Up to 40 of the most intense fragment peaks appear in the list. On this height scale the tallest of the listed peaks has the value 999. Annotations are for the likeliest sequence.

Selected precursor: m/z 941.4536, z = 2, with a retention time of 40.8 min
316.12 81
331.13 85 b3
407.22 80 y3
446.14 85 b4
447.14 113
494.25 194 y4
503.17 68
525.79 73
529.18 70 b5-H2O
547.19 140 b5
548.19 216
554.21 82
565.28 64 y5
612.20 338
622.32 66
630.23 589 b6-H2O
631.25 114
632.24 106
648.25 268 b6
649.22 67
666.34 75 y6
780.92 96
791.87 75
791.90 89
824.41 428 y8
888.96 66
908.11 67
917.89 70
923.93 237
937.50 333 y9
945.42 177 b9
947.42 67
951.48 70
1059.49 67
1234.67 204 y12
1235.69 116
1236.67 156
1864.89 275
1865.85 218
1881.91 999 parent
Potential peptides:
1) DTNDTTPTVIASTASPYK (secure, 99%)
Modifications: none
Formula: C80H128N20O32
Theoretical neutral mass: 1880.9004 Da
Mass error: -4.1 ppm
Intensity explained: 56%
Cleavages seen: 10 of 17
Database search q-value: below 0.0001

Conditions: Protease for the digest: trypsin.